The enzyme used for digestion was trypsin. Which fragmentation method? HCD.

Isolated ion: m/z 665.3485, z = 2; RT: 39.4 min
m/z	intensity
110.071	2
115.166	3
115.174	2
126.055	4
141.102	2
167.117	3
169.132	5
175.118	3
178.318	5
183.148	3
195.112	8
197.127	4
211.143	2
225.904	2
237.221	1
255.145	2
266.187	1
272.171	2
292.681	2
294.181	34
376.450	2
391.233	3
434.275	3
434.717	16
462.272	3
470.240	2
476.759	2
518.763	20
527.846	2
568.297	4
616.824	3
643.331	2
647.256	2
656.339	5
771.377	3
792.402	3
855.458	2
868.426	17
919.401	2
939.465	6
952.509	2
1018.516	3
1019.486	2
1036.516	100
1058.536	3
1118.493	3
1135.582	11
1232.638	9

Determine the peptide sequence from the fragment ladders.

Precursor m/z 665.3485, charge 2+, neutral mass 1328.682 Da.

y series | from C-terminus | start H2O + H+ (19.018):
y1 175.118: +156.100 = R
y2 272.171: +97.053 = P
y 771.377: +499.206 = residues left unassigned
y 868.426: +97.049 = P
y 939.465: +71.039 = A
y 1036.516: +97.051 = P
y 1135.582: +99.066 = V
y 1232.638: +97.056 = P
Beyond the last y ion, up to the whole peptide (MH+): 97.05 = P

Beginning at a proton (1.007), read the b ions from the N-terminus:
b2 195.112: +194.105 = a gap consistent with P + P
b3 294.181: +99.069 = V
b4 391.233: +97.052 = P
b5 462.272: +71.039 = A
b 1058.536: +596.264 = residues left unassigned
The whole peptide (MH+ - H2O) lies 253.14 above the last b ion, matching possibly P + R (order not shown)

Putting the steps together: PPVPAP[gap 499.206]PR. This is not a full sequence.

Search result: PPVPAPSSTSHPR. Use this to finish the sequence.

SSTSH weighs 499.203, for the gap of 499.206.
Its calculated mass is 1328.684 Da, and the precursor gives 1328.682.

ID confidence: very strong
Peaks accounted for: 1036.516 -> y10, 294.181 -> b3, 518.763 -> y10^2+, 868.426 -> y8, 434.717 -> y8^2+, 1135.582 -> y11, 1232.638 -> y12, 195.112 -> b2, 939.465 -> y9, 656.339 -> parent-18^2+, 169.132 -> int(PV-28), 568.297 -> y11^2+, 197.127 -> int(PV), 462.272 -> b5, 1058.536 -> b11, 616.824 -> y12^2+, 434.275 -> a5, 391.233 -> b4, 175.118 -> y1, 1018.516 -> y10-18, 771.377 -> y7, 167.117 -> a2, 1019.486 -> y10-17, 272.171 -> y2, 110.071 -> H immonium, 470.240 -> y9^2+, 255.145 -> y2-17, 266.187 -> a3